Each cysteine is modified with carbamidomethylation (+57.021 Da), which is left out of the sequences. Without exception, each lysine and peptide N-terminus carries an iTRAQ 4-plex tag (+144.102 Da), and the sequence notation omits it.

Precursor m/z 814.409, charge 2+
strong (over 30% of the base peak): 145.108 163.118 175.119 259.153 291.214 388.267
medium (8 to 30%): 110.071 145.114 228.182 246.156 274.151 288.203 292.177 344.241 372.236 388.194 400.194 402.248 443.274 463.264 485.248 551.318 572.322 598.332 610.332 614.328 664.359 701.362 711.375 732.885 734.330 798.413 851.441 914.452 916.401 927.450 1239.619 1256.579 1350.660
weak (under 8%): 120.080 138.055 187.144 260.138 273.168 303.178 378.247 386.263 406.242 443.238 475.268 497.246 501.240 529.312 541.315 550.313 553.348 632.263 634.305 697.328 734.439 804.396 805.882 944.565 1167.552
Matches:
1) NLAEEESTFGDK (confidence 0.99)
Modified residues: only the fixed ones
Chemical formula: C64[13C]6H110N16[15N]2O26
Calculated monoisotopic mass: 1626.7981 Da
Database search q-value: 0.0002
Source protein: Dynein axonemal intermediate chain 3 (Dnai3, B2RY71)
Location: 309-320
Organism: Mus musculus
Measured neutral mass: 1626.803 Da
Peaks accounted for: Imm-F at 120.08 | cleaved tag at 145.11 | b1 at 259.15 | y1 at 291.21 | a2 at 344.24 | b2 at 372.24 | y2 at 406.24 | b3 at 443.27 | y3 at 463.26 | b4 at 572.32 | y4 at 610.33 | b5 at 701.36 | y5 at 711.38 | y6 at 798.41 | y7 at 927.45 | y10 at 1256.58

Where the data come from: Organism: Mus musculus. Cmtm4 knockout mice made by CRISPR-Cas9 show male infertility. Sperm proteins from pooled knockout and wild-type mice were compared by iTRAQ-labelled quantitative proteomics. Sample conditions: material: sperm; itraq mix: Cmtm4 knockout and wild type. Digest: trypsin. For these measurements the instrument was Q Exactive.